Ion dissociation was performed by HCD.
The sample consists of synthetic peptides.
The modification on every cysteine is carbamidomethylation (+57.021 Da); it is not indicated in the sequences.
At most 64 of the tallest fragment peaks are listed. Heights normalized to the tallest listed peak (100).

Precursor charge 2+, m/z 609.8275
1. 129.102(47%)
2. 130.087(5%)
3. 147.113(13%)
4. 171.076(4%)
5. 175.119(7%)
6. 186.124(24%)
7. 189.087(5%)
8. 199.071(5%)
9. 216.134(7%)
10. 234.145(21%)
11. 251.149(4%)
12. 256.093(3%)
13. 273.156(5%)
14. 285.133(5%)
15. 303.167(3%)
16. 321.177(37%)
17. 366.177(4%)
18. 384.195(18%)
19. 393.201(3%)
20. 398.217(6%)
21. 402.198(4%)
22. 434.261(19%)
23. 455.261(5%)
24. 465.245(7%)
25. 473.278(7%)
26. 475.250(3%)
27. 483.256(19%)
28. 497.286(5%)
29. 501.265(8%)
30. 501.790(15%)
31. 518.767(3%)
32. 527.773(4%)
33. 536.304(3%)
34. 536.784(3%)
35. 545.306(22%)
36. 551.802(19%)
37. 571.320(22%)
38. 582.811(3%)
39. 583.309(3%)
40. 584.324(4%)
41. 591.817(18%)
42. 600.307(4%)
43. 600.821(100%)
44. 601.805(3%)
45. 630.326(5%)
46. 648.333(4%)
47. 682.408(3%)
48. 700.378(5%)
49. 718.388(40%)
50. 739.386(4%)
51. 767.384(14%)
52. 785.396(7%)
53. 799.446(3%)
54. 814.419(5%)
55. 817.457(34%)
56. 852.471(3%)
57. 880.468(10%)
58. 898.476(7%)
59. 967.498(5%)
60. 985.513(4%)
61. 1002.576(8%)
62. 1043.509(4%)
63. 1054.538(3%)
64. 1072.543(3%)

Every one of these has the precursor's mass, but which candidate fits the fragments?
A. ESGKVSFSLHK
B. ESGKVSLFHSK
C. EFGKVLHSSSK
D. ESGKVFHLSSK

Select D (ESGKVFHLSSK).

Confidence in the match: 0.99
Fragment assignments: [(600.821, "parent-H2O^2"), (129.102, "y1-H2O"), (718.388, "y6"), (321.177, "y3"), (817.457, "y7"), (186.124, "GK internal"), (545.306, "y10^2"), (571.320, "y5"), (234.145, "y2"), (434.261, "y4"), (483.256, "b5-H2O"), (384.195, "b7-H2O^2"), (501.790, "y9^2"), (767.384, "b7-H2O"), (147.113, "y1"), (880.468, "b8-H2O"), (1002.576, "y9"), (501.265, "b5"), (473.278, "y8^2"), (216.134, "y2-H2O"), (898.476, "b8"), (785.396, "b7"), (398.217, "FHL internal"), (189.087, "a2"), (130.087, "y1-NH3"), (630.326, "b6-H2O"), (967.498, "b9-H2O"), (497.286, "VFHL internal"), (273.156, "SGK internal"), (199.071, "b2-H2O"), (285.133, "FH internal"), (700.378, "y6-H2O"), (985.513, "b9"), (402.198, "b4"), (527.773, "b10-H2O^2"), (251.149, "HL internal"), (648.333, "b6"), (799.446, "y7-H2O"), (303.167, "y3-H2O"), (1072.543, "b10"), (1054.538, "b10-H2O"), (536.304, "y10-H2O^2"), (393.201, "b7^2"), (256.093, "b3-H2O")]